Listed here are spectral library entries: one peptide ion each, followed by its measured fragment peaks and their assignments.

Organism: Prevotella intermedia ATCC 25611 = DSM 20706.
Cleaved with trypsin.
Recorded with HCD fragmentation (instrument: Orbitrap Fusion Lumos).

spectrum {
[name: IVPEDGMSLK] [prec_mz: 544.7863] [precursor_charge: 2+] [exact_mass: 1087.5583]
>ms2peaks
84.0811 (5) = Imm-K-NH3
86.0967 (41) = Imm-L/I
97.3784 (3)
110.0718 (5)
120.0814 (14)
129.1029 (16) = y1-H2O
130.0870 (5) = y1-NH3
136.0761 (2)
147.1136 (11) = y1
159.0922 (2)
173.1295 (2)
175.1201 (5)
178.2394 (2)
178.2485 (2)
183.1503 (2)
185.1660 (52) = a2
187.1447 (2)
197.1298 (5) = internal VP
199.1090 (10) = internal PE-CO
199.1817 (8)
213.1612 (18) = b2
227.1042 (10) = internal PE
227.1772 (4)
244.1673 (5)
249.1251 (3)
260.1985 (2) = y2
288.2050 (5)
326.1717 (2) = internal VPE
331.2098 (2)
342.1317 (5) = internal PED
347.2313 (4) = y3
429.7092 (4) = y8-H2O++
438.6598 (3)
438.7137 (100) = y8++
442.9439 (2)
454.1957 (3)
478.2713 (2) = y4
516.2651 (2)
517.2858 (2) = y5-H2O
527.2960 (3)
528.2809 (2)
530.1940 (3) = internal PEDGM
535.2934 (10) = y5
581.2607 (2)
599.2166 (3)
617.2292 (4) = internal PEDGMS
647.2786 (2)
650.3231 (26) = y6
663.4094 (2)
674.3902 (2)
676.3860 (2)
684.3051 (2)
702.3178 (2)
712.3033 (3)
730.3146 (4)
749.3709 (3)
761.3535 (2) = y7-H2O
779.3666 (23) = y7
789.4114 (2)
791.4214 (2)
834.4415 (2)
858.4097 (3) = y8-H2O
862.4572 (11)
876.4202 (70) = y8
}
Assignment confidence: very high